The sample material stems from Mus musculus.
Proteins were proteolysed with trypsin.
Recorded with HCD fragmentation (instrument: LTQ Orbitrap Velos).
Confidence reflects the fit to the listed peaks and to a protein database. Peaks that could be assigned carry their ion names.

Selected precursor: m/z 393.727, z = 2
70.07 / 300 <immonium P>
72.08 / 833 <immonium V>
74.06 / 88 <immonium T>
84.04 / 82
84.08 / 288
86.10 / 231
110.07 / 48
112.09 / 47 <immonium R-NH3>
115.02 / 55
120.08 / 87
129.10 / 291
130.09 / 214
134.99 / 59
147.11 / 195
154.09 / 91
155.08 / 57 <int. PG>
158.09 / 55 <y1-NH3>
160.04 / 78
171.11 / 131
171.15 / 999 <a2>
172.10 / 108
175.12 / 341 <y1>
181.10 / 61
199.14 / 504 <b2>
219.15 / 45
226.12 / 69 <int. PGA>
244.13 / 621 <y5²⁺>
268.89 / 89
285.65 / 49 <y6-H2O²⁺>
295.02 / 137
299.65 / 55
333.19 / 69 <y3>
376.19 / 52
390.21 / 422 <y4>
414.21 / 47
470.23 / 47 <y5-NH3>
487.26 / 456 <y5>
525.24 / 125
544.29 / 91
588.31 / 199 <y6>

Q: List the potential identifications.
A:
1) VVTPGASR (prob. 0.99)

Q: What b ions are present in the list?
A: b2.

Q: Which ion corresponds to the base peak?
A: The ion a2 accounts for m/z 171.15: the first 2 residues (VV), charge 1+, minus CO.

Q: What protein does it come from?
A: SRC kinase signaling inhibitor 1 (Srcin1, Q9QWI6), residues 1168 to 1175.

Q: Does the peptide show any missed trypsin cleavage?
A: No missed cleavages.